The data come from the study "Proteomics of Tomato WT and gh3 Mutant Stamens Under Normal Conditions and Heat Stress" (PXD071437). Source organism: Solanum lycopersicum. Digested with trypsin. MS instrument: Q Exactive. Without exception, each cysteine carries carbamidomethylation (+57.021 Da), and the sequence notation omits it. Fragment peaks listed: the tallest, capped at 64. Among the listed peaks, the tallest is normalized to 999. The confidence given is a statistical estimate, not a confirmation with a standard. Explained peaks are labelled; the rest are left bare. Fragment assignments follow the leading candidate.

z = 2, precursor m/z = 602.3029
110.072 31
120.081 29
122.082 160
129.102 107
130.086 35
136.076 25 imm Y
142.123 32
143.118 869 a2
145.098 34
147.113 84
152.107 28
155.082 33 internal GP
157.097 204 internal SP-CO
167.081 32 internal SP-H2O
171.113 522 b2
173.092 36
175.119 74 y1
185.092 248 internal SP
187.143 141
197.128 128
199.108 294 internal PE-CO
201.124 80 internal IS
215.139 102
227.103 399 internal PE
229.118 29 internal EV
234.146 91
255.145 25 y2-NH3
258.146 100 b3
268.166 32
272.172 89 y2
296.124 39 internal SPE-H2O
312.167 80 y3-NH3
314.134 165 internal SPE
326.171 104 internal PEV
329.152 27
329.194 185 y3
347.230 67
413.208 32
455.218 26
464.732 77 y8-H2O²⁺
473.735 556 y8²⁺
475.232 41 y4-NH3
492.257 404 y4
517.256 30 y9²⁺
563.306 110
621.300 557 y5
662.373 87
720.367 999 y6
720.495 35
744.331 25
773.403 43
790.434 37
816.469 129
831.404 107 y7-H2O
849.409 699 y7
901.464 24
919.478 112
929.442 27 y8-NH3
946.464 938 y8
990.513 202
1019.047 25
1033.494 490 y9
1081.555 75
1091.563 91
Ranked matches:
#1 GISPEVEYGPR - 99%
Modifications: none; Formula: C53H82N14O18; Theoretical neutral mass: 1202.5932 Da; Error: -1.6 ppm; Intensity explained: 79%; Bond coverage: 9 of 10; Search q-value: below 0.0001; From protein: Amino acid transporter transmembrane domain-containing protein (LOC101257651, A0A3Q7FX85); Position in protein: 200-210; Observed mass: 1202.591 Da; Stretches of unproven order: G1-I2